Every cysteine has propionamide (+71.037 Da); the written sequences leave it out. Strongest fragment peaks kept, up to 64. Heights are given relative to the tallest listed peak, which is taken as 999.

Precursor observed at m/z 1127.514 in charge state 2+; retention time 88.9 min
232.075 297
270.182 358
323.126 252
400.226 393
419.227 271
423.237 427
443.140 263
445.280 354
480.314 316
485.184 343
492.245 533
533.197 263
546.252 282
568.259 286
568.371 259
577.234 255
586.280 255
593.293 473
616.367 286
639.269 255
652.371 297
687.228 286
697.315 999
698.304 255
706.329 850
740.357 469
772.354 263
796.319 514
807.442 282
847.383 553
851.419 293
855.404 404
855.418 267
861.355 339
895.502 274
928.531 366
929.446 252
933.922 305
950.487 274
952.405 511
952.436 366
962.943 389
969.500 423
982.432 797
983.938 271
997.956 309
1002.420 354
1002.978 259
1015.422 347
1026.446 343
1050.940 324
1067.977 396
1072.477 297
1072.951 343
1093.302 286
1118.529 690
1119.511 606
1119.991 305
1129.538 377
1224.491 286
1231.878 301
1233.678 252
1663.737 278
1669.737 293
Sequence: IGVFCDFDGGQLSFYDANSK
Reliability: highly likely, 90%
Modifications: only the fixed ones
Share of listed intensity explained: 12%
Source protein: FSD1-like protein (FSD1L, Q9BXM9)
Protein positions: 451-470
Peak assignments: 270.182 b3+; 419.227 y4+; 697.315 y6+; 706.329 b6+; 1663.737 y15+

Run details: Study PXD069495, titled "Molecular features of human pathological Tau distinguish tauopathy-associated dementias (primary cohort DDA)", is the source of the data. Taxon: Homo sapiens. Sample conditions: material: cerebral cortex; clinical group: Alzheimer disease; extract: sarkosyl-insoluble fraction. The digesting enzyme was trypsin. MS/MS acquired on timsTOF Pro.